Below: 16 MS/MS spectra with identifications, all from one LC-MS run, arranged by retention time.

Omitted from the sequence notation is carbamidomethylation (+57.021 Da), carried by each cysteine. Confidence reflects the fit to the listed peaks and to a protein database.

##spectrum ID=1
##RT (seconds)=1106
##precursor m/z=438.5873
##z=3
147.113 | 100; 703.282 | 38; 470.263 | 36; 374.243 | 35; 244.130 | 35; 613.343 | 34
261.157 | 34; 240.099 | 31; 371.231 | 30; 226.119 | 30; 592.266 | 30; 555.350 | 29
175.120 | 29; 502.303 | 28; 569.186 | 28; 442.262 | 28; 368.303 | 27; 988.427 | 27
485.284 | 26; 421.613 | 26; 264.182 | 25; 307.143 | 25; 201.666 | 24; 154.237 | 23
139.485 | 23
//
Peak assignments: y1 (147.113) | y3 (374.243) | y2-NH3 (244.130) | y5-NH3 (613.343) | y2 (261.157) | b3 (371.231) | b5 (555.350) | y4 (502.303)
Peptide call: LKELAEQQLNK (prob. 99%)
Neutral mass: 1312.740 Da

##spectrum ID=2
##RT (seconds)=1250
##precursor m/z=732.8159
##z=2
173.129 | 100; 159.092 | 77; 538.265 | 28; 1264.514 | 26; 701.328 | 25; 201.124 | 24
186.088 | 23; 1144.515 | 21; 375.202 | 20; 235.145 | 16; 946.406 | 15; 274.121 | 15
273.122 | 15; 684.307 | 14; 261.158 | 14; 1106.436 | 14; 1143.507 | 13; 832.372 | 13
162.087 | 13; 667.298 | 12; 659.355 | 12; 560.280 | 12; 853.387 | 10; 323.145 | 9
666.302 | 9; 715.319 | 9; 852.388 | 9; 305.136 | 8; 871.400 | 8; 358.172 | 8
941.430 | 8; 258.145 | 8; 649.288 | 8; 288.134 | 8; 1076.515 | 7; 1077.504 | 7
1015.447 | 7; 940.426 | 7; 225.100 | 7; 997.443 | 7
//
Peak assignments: a2 (173.129) | y4 (538.265) | y10 (1264.514) | y5 (701.328) | b2 (201.124) | y3 (375.202) | y7 (946.406) | y5-NH3 (684.307) | y2 (261.158) | y8 (1106.436) | y6 (832.372) | y3-NH3 (358.172) | b3 (258.145)
Peptide call: SLGTCNMYYNNK (prob. 99%)
Neutral mass: 1463.617 Da

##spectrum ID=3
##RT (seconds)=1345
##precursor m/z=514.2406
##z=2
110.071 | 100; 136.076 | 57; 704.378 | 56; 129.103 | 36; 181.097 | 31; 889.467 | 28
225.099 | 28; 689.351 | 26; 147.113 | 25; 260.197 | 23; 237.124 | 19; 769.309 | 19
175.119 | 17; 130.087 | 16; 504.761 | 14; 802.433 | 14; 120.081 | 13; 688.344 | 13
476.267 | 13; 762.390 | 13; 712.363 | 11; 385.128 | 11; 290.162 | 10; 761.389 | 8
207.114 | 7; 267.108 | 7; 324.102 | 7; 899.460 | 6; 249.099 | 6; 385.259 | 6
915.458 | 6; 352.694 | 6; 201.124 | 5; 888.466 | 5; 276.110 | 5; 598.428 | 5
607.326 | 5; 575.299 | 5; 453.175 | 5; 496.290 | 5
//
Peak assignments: imm. Y (136.076) | y6 (704.378) | y1 (175.119) | b2 (324.102) | y6^2 (352.694) | y5 (607.326)
Peptide call: YCPSITMR (prob. 90%)
Neutral mass: 1026.467 Da

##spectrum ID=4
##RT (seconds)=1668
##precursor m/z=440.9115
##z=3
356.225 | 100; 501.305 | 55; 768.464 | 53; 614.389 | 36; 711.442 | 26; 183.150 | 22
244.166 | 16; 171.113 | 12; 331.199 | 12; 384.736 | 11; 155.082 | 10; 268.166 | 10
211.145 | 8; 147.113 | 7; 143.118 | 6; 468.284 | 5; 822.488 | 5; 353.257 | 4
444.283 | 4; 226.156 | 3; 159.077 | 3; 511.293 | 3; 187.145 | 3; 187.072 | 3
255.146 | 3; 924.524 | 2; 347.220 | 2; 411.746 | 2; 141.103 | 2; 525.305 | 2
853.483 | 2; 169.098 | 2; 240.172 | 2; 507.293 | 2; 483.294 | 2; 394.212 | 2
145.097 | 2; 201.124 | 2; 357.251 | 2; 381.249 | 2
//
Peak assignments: y1 (147.113) | a2 (159.077) | y9^2 (511.293) | b2 (187.072) | y8 (924.524) | y7 (853.483)
Peptide call: GEIPAEIVLHDK (prob. 90%)
Neutral mass: 1319.713 Da

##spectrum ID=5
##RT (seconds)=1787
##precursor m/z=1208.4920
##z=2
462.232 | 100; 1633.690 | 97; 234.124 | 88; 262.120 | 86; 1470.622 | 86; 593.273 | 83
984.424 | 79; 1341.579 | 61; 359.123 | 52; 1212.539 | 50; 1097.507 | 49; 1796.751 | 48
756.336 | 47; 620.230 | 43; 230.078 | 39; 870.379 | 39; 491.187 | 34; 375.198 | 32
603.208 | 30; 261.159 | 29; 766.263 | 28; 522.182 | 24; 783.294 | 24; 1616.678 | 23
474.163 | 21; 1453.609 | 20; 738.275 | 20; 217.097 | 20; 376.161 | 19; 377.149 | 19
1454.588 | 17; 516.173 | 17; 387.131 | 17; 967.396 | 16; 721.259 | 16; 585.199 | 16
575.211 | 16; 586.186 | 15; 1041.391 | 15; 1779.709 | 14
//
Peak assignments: y4 (462.232) | y13 (1633.690) | a2 (234.124) | b2 (262.120) | y12 (1470.622) | y5 (593.273) | y8 (984.424) | y11 (1341.579) | internal-NDE (359.123) | y10 (1212.539) | y9 (1097.507) | y14 (1796.751) | y6 (756.336) | b5 (620.230) | internal-ND (230.078) | y7 (870.379) | b4 (491.187) | y3 (375.198) | b5-NH3 (603.208) | y2 (261.159) | b6-NH3 (766.263) | internal-NDEY (522.182) | b6 (783.294) | b4-NH3 (474.163) | y12-NH3 (1453.609) | b3 (376.161) | internal-FND (377.149) | y8-NH3 (967.396) | y14-NH3 (1779.709)
Peptide call: NFNDEYYEEDINNYMSNNK (prob. 99%)
Neutral mass: 2414.969 Da

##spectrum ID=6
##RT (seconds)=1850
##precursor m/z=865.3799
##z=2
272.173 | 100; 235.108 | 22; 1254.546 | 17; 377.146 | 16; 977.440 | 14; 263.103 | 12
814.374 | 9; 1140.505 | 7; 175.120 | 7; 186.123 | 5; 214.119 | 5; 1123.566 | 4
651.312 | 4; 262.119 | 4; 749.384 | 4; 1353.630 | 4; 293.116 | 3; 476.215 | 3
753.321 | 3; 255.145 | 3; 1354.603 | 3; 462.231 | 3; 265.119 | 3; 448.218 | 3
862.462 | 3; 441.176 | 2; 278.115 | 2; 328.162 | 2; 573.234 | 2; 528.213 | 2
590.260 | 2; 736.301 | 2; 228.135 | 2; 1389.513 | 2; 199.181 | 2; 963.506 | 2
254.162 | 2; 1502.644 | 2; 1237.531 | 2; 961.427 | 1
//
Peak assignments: y2 (272.173) | a2 (235.108) | y9 (1254.546) | b3 (377.146) | y7 (977.440) | b2 (263.103) | y6 (814.374) | y8 (1140.505) | y1 (175.120) | internal-NV-CO (186.123) | internal-NV (214.119) | y5 (651.312) | internal-FN (262.119) | b4 (476.215) | b6 (753.321) | y2-NH3 (255.145) | internal-YT (265.119) | a4 (448.218) | internal-NYY (441.176) | internal-NY (278.115) | internal-NVN (328.162) | b5-NH3 (573.234) | b5 (590.260) | b6-NH3 (736.301) | y2-H2O (254.162)
Peptide call: DFNVNYYYTYDPR (prob. 99%)
Neutral mass: 1728.745 Da

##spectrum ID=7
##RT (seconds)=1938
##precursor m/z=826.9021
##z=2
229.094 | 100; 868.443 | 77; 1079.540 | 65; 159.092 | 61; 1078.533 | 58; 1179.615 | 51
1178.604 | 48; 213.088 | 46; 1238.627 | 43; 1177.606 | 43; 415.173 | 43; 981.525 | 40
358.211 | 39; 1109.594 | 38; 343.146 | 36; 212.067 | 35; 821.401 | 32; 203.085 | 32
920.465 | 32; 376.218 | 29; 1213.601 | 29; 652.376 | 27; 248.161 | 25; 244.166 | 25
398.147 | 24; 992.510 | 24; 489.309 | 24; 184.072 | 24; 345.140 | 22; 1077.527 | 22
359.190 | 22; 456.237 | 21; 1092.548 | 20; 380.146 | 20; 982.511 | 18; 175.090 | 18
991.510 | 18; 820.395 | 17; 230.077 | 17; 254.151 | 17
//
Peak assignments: b2 (229.094) | y7 (868.443) | imm. W (159.092) | y10 (1238.627) | b3 (415.173) | y8 (981.525) | y3-H2O (358.211) | y9 (1109.594) | b2-NH3 (212.067) | y3 (376.218) | y2 (248.161) | b3-NH3 (398.147) | y4 (489.309) | y3-NH3 (359.190) | internal-SEY (380.146)
Peptide call: NNWEQISEYIQTK (prob. 99%)
Neutral mass: 1651.790 Da

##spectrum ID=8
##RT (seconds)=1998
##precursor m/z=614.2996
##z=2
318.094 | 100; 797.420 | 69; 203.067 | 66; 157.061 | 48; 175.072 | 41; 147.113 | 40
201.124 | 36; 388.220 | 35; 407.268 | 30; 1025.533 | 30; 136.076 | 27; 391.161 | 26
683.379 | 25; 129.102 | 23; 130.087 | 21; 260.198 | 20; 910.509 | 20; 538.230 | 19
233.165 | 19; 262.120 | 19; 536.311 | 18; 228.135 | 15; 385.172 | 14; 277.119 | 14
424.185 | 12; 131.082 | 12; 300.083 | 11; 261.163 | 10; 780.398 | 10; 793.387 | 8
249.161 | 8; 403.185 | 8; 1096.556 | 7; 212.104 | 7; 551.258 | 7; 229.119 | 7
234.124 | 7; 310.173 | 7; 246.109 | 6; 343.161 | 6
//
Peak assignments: b3 (318.094) | y6 (797.420) | b2 (203.067) | a2 (175.072) | y1 (147.113) | internal-DI-CO (201.124) | y3 (407.268) | y8 (1025.533) | internal-NFE (391.161) | y5 (683.379) | y1-H2O (129.102) | y1-NH3 (130.087) | y2 (260.198) | y7 (910.509) | internal-NFEF (538.230) | internal-FI-CO (233.165) | internal-NF (262.120) | y4 (536.311) | internal-IN (228.135) | internal-FE (277.119) | internal-FEF (424.185) | b3-H2O (300.083) | internal-FI (261.163) | y6-NH3 (780.398) | internal-DI (229.119) | internal-NF-CO (234.124) | internal-DIN (343.161)
Peptide call: SDDINFEFIK (prob. 99%)
Neutral mass: 1226.585 Da

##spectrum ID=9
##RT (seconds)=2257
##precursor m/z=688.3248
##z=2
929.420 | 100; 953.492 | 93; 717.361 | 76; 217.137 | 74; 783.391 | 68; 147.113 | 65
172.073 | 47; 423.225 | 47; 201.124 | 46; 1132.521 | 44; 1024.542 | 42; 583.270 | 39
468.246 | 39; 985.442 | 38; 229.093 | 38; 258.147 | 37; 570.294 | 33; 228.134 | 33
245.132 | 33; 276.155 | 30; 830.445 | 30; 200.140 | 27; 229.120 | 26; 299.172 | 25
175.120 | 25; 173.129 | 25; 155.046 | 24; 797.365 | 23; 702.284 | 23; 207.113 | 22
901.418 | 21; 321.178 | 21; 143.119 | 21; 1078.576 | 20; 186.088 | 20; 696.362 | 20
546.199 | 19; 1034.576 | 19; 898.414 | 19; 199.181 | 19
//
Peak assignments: y5 (717.361) | y1 (147.113) | b2 (172.073) | y3 (423.225) | y2-H2O (258.147) | y4 (570.294) | y2 (276.155) | y6 (830.445) | b2-NH3 (155.046) | b5 (546.199)
Peptide call: GNENMIFFFEK (prob. 99%)
Neutral mass: 1374.635 Da

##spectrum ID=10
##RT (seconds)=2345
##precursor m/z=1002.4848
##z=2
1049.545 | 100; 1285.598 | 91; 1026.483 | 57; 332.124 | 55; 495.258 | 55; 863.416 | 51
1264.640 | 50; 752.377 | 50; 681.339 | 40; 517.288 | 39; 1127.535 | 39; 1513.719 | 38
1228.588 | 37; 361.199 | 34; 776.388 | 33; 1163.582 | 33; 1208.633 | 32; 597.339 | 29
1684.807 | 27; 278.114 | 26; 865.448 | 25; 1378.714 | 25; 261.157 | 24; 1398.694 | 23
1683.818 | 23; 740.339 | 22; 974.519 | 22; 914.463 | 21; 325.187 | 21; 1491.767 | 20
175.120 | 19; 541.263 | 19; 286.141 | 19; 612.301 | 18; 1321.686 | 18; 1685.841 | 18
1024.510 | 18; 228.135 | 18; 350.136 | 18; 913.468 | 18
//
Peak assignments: y9 (1049.545) | b3-H2O (332.124) | y4 (495.258) | y11 (1264.640) | y6 (752.377) | y5 (681.339) | y10 (1163.582) | y2 (261.157) | y13 (1491.767) | b3 (350.136)
Peptide call: DSFYNLTNPSIAWSFNK (prob. 99%)
Neutral mass: 2002.955 Da
Probably co-isolated: GSKPNLPESNIAIGIDLGTTYSCVGVWR/3 at m/z 1002.18, with y1 (175.120) | y2 (361.199) | y4 (517.288) | b6 (597.339) | y6 (776.388) | b10 (1024.510) | y8 (1026.483) | y9 (1127.535) | b12 (1208.633) | y10 (1228.588) | y11 (1285.598) | y12 (1398.694) | y13 (1513.719) | y15 (1683.818)

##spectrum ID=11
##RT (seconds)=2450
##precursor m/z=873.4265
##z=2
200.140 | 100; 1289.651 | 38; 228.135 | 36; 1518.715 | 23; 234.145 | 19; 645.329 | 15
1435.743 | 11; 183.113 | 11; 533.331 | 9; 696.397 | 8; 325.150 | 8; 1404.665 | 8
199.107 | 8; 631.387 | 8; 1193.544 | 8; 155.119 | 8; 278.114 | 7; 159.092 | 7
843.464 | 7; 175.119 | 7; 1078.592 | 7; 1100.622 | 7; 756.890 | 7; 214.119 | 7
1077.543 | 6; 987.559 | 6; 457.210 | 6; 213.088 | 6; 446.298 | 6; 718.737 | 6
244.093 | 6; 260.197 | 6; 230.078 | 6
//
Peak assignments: a2 (200.140) | y11 (1289.651) | b2 (228.135) | y13 (1518.715) | y2 (234.145) | y11^2 (645.329) | y5 (533.331) | y6 (696.397) | b3-NH3 (325.150) | y12 (1404.665) | y7 (843.464) | b4 (457.210) | internal-DP (213.088) | y4 (446.298) | internal-ND (230.078)
Peptide call: NINDPDSFFYSLVSK (prob. 99%)
Neutral mass: 1744.838 Da

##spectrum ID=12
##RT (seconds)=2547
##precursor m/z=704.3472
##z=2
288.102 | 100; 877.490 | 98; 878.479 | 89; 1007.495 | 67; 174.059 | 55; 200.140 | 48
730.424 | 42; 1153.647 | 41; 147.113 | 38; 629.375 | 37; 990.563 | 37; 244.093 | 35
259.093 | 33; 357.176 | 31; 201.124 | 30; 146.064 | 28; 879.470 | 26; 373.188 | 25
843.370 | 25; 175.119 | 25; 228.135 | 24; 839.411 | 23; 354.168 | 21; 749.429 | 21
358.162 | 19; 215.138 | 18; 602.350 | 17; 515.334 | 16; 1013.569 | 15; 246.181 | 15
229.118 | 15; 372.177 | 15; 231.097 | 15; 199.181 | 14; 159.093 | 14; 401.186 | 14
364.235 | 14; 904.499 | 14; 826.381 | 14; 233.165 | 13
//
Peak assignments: b2 (288.102) | y7 (878.479) | y8 (1007.495) | b1 (174.059) | y1 (147.113) | internal-NLE (357.176) | a1 (146.064) | a3 (373.188) | y6 (749.429) | y5 (602.350) | y2 (246.181) | b3 (401.186)
Peptide call: [Acetyl]-MNLEEFNELVK (prob. 99%)
Neutral mass: 1406.680 Da
Probably co-isolated: EEIVENEIYIFTNINIR/3 at m/z 703.70, with y1 (175.119) | b2 (259.093) | b3 (372.177) | y4 (515.334) | y5 (629.375) | y6 (730.424) | b7 (843.370) | y7 (877.490)

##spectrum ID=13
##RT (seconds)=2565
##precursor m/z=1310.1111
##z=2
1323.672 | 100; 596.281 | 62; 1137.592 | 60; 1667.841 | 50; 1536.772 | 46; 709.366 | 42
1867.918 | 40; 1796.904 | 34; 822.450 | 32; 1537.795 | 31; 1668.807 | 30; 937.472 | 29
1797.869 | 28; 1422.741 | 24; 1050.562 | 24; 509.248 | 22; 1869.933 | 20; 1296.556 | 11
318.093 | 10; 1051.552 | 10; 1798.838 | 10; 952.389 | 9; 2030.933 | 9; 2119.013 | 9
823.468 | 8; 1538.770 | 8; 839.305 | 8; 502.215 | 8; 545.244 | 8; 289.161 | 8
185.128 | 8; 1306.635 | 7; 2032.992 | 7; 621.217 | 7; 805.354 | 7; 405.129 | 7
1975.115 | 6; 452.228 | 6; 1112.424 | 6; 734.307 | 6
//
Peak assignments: y11 (1323.672) | y5 (596.281) | y10 (1137.592) | y14 (1667.841) | y13 (1536.772) | y6 (709.366) | y16 (1867.918) | y7 (822.450) | y8 (937.472) | y12 (1422.741) | y9 (1050.562) | y4 (509.248) | b12 (1296.556) | internal-SDD (318.093) | b9 (952.389) | y17 (2030.933) | b5 (502.215) | y2 (289.161) | b2 (185.128) | y11-NH3 (1306.635) | internal-SDDS (405.129) | y3 (452.228) | b7-H2O (734.307)
Peptide call: LASDDSYAEMNVWSLDIISGYNR (prob. 99%)
Neutral mass: 2618.208 Da

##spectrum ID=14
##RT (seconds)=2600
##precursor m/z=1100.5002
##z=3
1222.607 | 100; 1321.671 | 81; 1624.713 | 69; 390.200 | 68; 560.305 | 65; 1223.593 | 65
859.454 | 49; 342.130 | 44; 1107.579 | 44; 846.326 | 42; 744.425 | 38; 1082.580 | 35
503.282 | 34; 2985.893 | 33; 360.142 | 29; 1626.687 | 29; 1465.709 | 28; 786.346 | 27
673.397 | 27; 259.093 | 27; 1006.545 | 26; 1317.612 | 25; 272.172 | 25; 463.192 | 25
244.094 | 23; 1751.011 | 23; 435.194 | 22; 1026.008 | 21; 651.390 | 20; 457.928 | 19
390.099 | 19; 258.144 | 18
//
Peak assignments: y11 (1222.607) | y12 (1321.671) | y3 (390.200) | y5 (560.305) | y8 (859.454) | b3-H2O (342.130) | y10 (1107.579) | b7-H2O (846.326) | y7 (744.425) | y4 (503.282) | b3 (360.142) | y6 (673.397) | b2 (259.093) | internal-NE (244.094) | y2-H2O (258.144)
Peptide call: EETFNNENDIEGNTEEIVDTFDALGLNEK (prob. 90%)
Neutral mass: 3298.479 Da

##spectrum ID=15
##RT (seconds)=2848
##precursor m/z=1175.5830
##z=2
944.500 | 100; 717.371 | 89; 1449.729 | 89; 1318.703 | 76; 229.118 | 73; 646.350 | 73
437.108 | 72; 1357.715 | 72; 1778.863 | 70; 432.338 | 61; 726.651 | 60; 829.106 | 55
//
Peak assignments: y9 (944.500) | y7 (717.371) | y13 (1449.729) | y12 (1318.703) | b2 (229.118) | y6 (646.350) | y16 (1778.863)
Peptide call: VELTEEEAMNFLNIALGEAEK (prob. 90%)
Neutral mass: 2349.151 Da

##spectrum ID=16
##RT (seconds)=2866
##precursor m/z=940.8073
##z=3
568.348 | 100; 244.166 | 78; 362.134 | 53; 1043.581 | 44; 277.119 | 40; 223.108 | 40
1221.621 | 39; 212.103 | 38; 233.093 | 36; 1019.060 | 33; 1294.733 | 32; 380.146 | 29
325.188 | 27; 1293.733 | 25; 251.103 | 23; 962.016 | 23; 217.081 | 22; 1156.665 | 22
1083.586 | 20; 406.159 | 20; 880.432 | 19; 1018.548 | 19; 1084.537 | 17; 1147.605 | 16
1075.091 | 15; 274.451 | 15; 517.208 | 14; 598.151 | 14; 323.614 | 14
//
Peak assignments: y5 (568.348) | y2 (244.166) | b3-H2O (362.134) | y10 (1043.581) | internal-EF (277.119) | a2 (223.108) | internal-PN (212.103) | b2-H2O (233.093) | y12 13C (1294.733) | b3 (380.146) | internal-LPN (325.188) | y12 (1293.733) | b2 (251.103) | y17^2 (962.016) | internal-SE (217.081) | y11 (1156.665) | internal-EFE (406.159) | y18^2 (1018.548) | y20^2 (1147.605) | internal-ELNC (517.208)
Peptide call: YSEFEELNCELLHLGFSALPNLPK (prob. 90%)
Neutral mass: 2819.400 Da

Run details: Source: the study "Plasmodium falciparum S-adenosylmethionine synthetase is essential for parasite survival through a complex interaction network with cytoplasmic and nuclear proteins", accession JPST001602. The study characterises S-adenosylmethionine synthetase (PfSAMS) of Plasmodium falciparum with a conditional knockdown and proximity-dependent biotin identification (BioID). Parasite lines expressing PfSAMS fused to GFP-BirA were biotin-labelled, and biotinylated proteins from schizonts or gametocytes were enriched on streptavidin and compared with controls to define the PfSAMS interaction network. Sample conditions: organism: Plasmodium falciparum; strain: NF54; extract: streptavidin pull-down of biotinylated proteins; method: nanoLC-MS/MS Orbitrap Exploris 480 DDA positive mode. enzyme=trypsin. Fragmentation = HCD.